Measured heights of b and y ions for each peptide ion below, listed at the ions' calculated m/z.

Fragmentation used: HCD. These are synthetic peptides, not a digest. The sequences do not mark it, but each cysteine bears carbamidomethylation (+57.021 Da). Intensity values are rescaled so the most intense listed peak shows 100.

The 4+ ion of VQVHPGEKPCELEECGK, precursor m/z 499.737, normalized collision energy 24
> 147.113 1 <y(1)>
> 204.134 1 <y(2)>
> 228.134 20 <b(2)>
> 232.634 3 <b(4) 2+>
> 327.203 2 <b(3)>
> 364.165 3 <y(3)>
> 368.171 1 <y(6) 2+>
> 421.205 2 <b(11) 3+>
> 458.899 2 <b(12) 3+>
> 464.262 15 <b(4)>
> 493.208 3 <y(4)>
> 501.914 1 <b(13) 3+>
> 511.562 71 <y(13) 3+>
> 557.248 14 <y(14) 3+>
> 561.234 3 <y(9) 2+>
> 590.271 75 <y(15) 3+>
> 622.250 6 <y(5)>
> 625.281 1 <y(10) 2+>
> 631.303 2 <b(11) 2+>
> 632.957 100 <y(16) 3+>
> 687.845 1 <b(12) 2+>
> 689.802 1 <y(11) 2+>
> 718.313 5 <y(12) 2+>
> 735.334 3 <y(6)>
> 752.367 1 <b(13) 2+>
> 766.840 74 <y(13) 2+>
> 816.888 1 <b(14) 2+>
> 835.369 3 <y(14) 2+>
> 1121.460 2 <y(9)>

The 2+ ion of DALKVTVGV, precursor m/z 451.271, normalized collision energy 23
> 118.086 34 <y(1)>
> 175.108 100 <y(2)>
> 187.071 31 <b(2)>
> 274.176 9 <y(3)>
> 300.155 8 <b(3)>
> 314.687 1 <b(6) 2+>
> 358.239 7 <y(7) 2+>
> 364.221 1 <b(7) 2+>
> 375.224 2 <y(4)>
> 392.732 4 <b(8) 2+>
> 393.758 1 <y(8) 2+>
> 474.292 5 <y(5)>
> 527.319 11 <b(5)>
> 602.387 42 <y(6)>
> 628.366 25 <b(6)>
> 715.471 57 <y(7)>
> 727.435 48 <b(7)>
> 784.456 37 <b(8)>

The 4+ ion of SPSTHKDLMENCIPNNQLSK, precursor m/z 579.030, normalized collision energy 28
> 147.113 3 <y(1)>
> 185.092 3 <b(2)>
> 234.145 3 <y(2)>
> 376.178 1 <b(10) 3+>
> 400.717 18 <y(7) 2+>
> 414.192 6 <b(11) 3+>
> 433.722 1 <b(8) 2+>
> 467.536 5 <b(12) 3+>
> 499.242 1 <b(9) 2+>
> 510.231 1 <b(5)>
> 563.763 4 <b(10) 2+>
> 589.330 4 <y(5)>
> 620.785 19 <b(11) 2+>
> 638.326 1 <b(6)>
> 656.296 4 <b(17) 3+>
> 700.800 48 <b(12) 2+>
> 703.373 5 <y(6)>
> 757.342 5 <b(13) 2+>
> 800.426 100 <y(7)>
> 866.437 1 <b(8)>
> 913.510 1 <y(8)>
> 997.477 1 <b(9)>
> 1126.520 1 <b(10)>

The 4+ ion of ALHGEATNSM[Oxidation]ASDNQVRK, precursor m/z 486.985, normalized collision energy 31
> 147.113 8 <y(1)>
> 185.128 2 <b(2)>
> 303.214 15 <y(2)>
> 322.187 25 <b(3)>
> 322.696 25 <y(5) 2+>
> 340.672 3 <b(7) 2+>
> 379.209 8 <b(4)>
> 380.209 14 <y(6) 2+>
> 384.521 8 <y(10) 3+>
> 402.282 21 <y(3)>
> 423.725 35 <y(7) 2+>
> 441.209 7 <b(9) 2+>
> 459.244 100 <y(8) 2+>
> 508.251 28 <b(5)>
> 530.341 11 <y(4)>
> 532.761 38 <y(9) 2+>
> 576.277 38 <y(10) 2+>
> 579.289 49 <b(6)>
> 625.299 13 <y(17) 3+>
> 633.299 21 <y(11) 2+>
> 644.384 23 <y(5)>
> 680.336 12 <b(7)>
> 759.411 22 <y(6)>
> 794.379 13 <b(8)>
> 846.443 24 <y(7)>
> 881.411 3 <b(9)>
> 917.480 23 <y(8)>

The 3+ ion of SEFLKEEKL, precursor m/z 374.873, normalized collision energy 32
> 132.102 59 <y(1)>
> 217.082 69 <b(2)>
> 260.197 47 <y(2)>
> 323.692 25 <y(5) 2+>
> 364.150 11 <b(3)>
> 380.234 10 <y(6) 2+>
> 389.239 22 <y(3)>
> 453.768 17 <y(7) 2+>
> 518.282 45 <y(4)>
> 518.290 45 <y(8) 2+>
> 646.377 100 <y(5)>
> 759.461 33 <y(6)>

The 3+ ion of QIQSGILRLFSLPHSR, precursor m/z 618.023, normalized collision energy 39
> 175.119 83 <y(1)>
> 242.150 17 <b(2)>
> 248.635 7 <y(4) 2+>
> 262.151 14 <y(2)>
> 496.263 38 <y(4)>
> 609.347 18 <y(5)>
> 613.362 13 <y(10) 2+>
> 696.379 19 <y(6)>
> 698.415 34 <y(12) 2+>
> 741.931 88 <y(13) 2+>
> 805.960 100 <y(14) 2+>
> 843.447 18 <y(7)>
> 862.502 17 <y(15) 2+>
> 956.531 14 <y(8)>

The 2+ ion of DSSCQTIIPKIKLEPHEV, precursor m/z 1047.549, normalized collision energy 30
> 384.188 20 <y(3)>
> 481.241 47 <y(4)>
> 578.188 11 <b(5)>
> 679.235 17 <b(6)>
> 723.367 7 <y(6)>
> 792.319 19 <b(7)>
> 851.462 13 <y(7)>
> 903.003 7 <y(15) 2+>
> 905.403 10 <b(8)>
> 924.488 17 <b(16) 2+>
> 989.009 13 <b(17) 2+>
> 990.035 14 <y(17) 2+>
> 1189.694 100 <y(10)>
> 1302.778 26 <y(11)>
> 1415.862 8 <y(12)>

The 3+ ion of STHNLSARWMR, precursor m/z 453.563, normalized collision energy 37
> 175.119 65 <y(1)>
> 189.087 5 <b(2)>
> 306.159 9 <y(2)>
> 326.146 3 <b(3)>
> 360.192 7 <y(5) 2+>
> 403.708 8 <y(6) 2+>
> 460.250 25 <y(7) 2+>
> 492.239 20 <y(3)>
> 517.272 100 <y(8) 2+>
> 553.273 3 <b(5)>
> 585.801 31 <y(9) 2+>
> 636.325 3 <y(10) 2+>